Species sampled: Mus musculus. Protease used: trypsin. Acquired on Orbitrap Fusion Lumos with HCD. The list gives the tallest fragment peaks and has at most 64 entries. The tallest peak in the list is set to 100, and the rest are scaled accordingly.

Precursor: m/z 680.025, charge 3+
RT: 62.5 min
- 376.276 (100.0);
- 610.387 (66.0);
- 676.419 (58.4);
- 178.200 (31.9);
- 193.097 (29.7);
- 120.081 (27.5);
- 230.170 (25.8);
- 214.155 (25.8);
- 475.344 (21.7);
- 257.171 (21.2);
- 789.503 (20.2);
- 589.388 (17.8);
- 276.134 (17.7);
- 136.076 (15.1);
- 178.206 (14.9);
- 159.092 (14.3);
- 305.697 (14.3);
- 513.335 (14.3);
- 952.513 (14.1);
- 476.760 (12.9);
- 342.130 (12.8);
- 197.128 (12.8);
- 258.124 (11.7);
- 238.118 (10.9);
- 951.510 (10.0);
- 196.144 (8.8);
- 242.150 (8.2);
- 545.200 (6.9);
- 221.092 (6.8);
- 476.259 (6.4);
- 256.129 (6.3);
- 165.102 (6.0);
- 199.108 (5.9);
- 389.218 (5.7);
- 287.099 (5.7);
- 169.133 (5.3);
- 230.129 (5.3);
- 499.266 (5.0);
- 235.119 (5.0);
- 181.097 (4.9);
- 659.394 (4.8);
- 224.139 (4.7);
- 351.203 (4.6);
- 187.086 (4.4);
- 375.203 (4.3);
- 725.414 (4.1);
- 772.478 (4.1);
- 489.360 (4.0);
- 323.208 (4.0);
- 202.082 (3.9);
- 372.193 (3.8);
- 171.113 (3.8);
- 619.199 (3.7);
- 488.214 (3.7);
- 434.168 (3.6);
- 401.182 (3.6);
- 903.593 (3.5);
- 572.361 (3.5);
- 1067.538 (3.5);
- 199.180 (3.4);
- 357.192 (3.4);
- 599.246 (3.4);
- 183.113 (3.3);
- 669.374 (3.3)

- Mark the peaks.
  376.276	y1
513.335	y2
257.171	y2^2
610.387	y3
305.697	y3^2
725.414	y4
951.510	y6
476.259	y6^2
242.150	b2
389.218	b3
224.139	b2-18
372.193	b3-17
499.266	b4-18
669.374	b6-18
214.155	a2
171.113	internal VA
230.129	internal AW-28
235.119	internal PH
258.124	internal AW
276.134	internal FQ
342.130	internal DPE
357.192	internal VAW
375.203	internal FQV
401.182	internal WVD
120.081	immonium F
159.092	immonium W
230.170	cleaved tag

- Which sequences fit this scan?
  QIFQVAWVDPEDPHK[TMT6plex] [almost certain]